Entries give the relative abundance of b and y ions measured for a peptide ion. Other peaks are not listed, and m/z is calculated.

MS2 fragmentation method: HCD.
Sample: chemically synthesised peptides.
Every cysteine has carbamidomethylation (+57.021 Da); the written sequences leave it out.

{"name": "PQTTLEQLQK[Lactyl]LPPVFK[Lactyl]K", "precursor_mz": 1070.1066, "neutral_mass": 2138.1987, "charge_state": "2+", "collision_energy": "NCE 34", "mz": [147.113, 226.119, 327.166, 347.229, 428.214, 494.297, 541.298, 593.366, 670.341, 690.419, 787.471, 798.399, 900.555, 911.483, 1039.542, 1100.671, 1228.730, 1239.658, 1341.814, 1352.742, 1469.873, 1598.915, 1792.984], "h": [3.3, 26.4, 12.5, 13.2, 6.5, 14.7, 2.4, 1.6, 5.5, 10.3, 100.0, 4.1, 6.9, 3.7, 4.2, 3.4, 1.2, 3.9, 2.8, 1.6, 1.4, 1.7, 0.9], "label": ["y1", "b2", "b3", "y2", "b4", "y3", "b5", "y4", "b6", "y5", "y6", "b7", "y7", "b8", "b9", "y8", "y9", "b10", "y10", "b11", "y11", "y12", "b15"]}

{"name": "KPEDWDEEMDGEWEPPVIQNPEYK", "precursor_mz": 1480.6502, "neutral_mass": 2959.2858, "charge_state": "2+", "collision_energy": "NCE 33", "mz": [310.176, 536.271, 650.314, 771.331, 891.457, 900.373, 1184.631, 1275.483, 1776.669], "h": [36.7, 72.2, 20.5, 18.8, 26.0, 17.0, 100.0, 16.6, 19.6], "label": ["y2", "y4", "y5", "b6", "y7", "b7", "y10", "b10", "b14"]}

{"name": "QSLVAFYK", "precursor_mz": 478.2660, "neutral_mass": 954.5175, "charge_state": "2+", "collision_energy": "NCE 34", "mz": [147.113, 216.098, 310.176, 329.182, 457.245, 528.282, 627.350, 740.434, 827.466], "h": [98.1, 6.2, 85.4, 9.0, 41.1, 100.0, 44.3, 19.1, 13.5], "label": ["y1", "b2", "y2", "b3", "y3", "y4", "y5", "y6", "y7"]}

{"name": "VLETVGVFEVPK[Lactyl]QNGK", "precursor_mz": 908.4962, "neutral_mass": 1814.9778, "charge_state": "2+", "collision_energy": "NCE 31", "mz": [147.113, 204.134, 213.160, 318.177, 342.202, 443.250, 446.236, 486.261, 542.318, 599.340, 609.330, 646.352, 685.882, 698.408, 743.405, 842.473, 971.516, 974.519, 1073.588, 1118.584, 1217.652, 1274.674, 1373.742, 1474.790, 1603.833], "h": [17.8, 5.5, 25.5, 7.7, 20.3, 26.0, 19.1, 3.2, 2.2, 6.3, 1.5, 6.6, 0.9, 1.3, 100.0, 12.5, 8.0, 1.3, 2.1, 23.5, 7.6, 14.8, 3.9, 3.4, 1.3], "label": ["y1", "y2", "b2", "y3", "b3", "b4", "y4", "y8²⁺", "b5", "b6", "y10²⁺", "y5", "b12²⁺", "b7", "y6", "y7", "y8", "b9", "b10", "y9", "y10", "y11", "y12", "y13", "y14"]}

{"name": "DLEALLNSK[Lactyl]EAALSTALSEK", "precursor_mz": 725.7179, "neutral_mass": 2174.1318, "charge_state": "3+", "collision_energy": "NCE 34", "mz": [147.113, 229.118, 276.155, 358.161, 363.187, 368.198, 429.198, 476.271, 542.282, 547.309, 593.304, 648.356, 655.366, 735.388, 769.409, 817.436, 848.472, 856.441, 919.509, 990.547, 1119.589, 1185.600, 1256.637, 1319.705, 1406.737, 1520.780], "h": [8.6, 60.1, 8.2, 45.7, 41.0, 1.9, 58.0, 21.1, 37.4, 23.3, 1.6, 29.4, 17.2, 100.0, 4.2, 1.4, 58.7, 5.8, 47.2, 50.2, 39.9, 2.3, 2.5, 7.0, 7.2, 5.3], "label": ["y1", "b2", "y2", "b3", "y3", "y7²⁺", "b4", "y4", "b5", "y5", "b10²⁺", "y6", "b6", "y7", "b7", "y15²⁺", "y8", "b8", "y9", "y10", "y11", "b10", "b11", "y12", "y13", "y14"]}

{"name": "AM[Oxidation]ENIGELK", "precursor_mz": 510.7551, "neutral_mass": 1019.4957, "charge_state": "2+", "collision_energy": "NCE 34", "mz": [147.113, 219.080, 260.197, 348.122, 389.239, 446.261, 462.165, 475.237, 559.345, 575.249, 632.271, 673.388, 761.313, 802.430, 949.466], "h": [29.3, 27.8, 45.1, 5.6, 5.4, 45.3, 5.7, 8.5, 23.9, 3.0, 0.8, 34.4, 0.7, 100.0, 3.3], "label": ["y1", "b2", "y2", "b3", "y3", "y4", "b4", "y8²⁺", "y5", "b5", "b6", "y6", "b7", "y7", "y8"]}

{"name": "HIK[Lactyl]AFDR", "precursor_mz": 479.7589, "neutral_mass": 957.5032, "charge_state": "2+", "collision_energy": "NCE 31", "mz": [175.119, 251.150, 290.146, 354.687, 392.703, 411.229, 437.214, 451.266, 508.251, 522.303, 669.372, 708.367, 784.399, 821.452], "h": [63.3, 54.5, 7.5, 1.7, 0.3, 4.4, 7.6, 8.3, 18.1, 9.0, 1.5, 100.0, 11.1, 51.6], "label": ["y1", "b2", "y2", "y5²⁺", "b6²⁺", "y6²⁺", "y3", "b3", "y4", "b4", "b5", "y5", "b6", "y6"]}

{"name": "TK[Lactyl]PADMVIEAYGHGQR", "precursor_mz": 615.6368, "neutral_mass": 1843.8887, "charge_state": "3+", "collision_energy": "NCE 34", "mz": [175.119, 249.133, 277.643, 302.171, 303.178, 359.175, 360.199, 394.694, 459.215, 497.258, 515.757, 554.279, 565.291, 585.288, 630.811, 688.325, 716.328, 717.343, 723.843, 772.370, 788.380, 815.397, 917.422, 1030.506, 1129.575, 1260.615, 1375.642, 1446.679], "h": [13.6, 1.8, 1.6, 23.8, 3.6, 1.8, 7.3, 2.0, 2.7, 7.1, 5.0, 22.0, 1.9, 3.3, 2.2, 4.3, 3.6, 23.9, 5.0, 14.7, 33.9, 6.9, 54.8, 100.0, 21.8, 8.8, 9.4, 4.2], "label": ["y1", "y4²⁺", "y5²⁺", "b2", "y2", "y6²⁺", "y3", "y7²⁺", "y8²⁺", "y4", "y9²⁺", "y5", "y10²⁺", "b5", "y11²⁺", "y12²⁺", "b6", "y6", "y13²⁺", "y14²⁺", "y7", "b7", "y8", "y9", "y10", "y11", "y12", "y13"]}

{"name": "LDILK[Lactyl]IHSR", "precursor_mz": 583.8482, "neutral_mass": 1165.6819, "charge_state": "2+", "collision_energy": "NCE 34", "mz": [175.119, 229.118, 262.151, 342.202, 356.709, 399.210, 413.251, 455.286, 469.793, 512.294, 527.306, 655.403, 712.410, 825.494, 905.545, 938.578, 1053.605], "h": [19.5, 36.7, 24.8, 36.6, 10.5, 41.3, 18.7, 5.5, 16.8, 71.3, 7.3, 5.7, 100.0, 83.0, 1.6, 31.3, 28.7], "label": ["y1", "b2", "y2", "b3", "y5²⁺", "y3", "y6²⁺", "b4", "y7²⁺", "y4", "y8²⁺", "b5", "y5", "y6", "b7", "y7", "y8"]}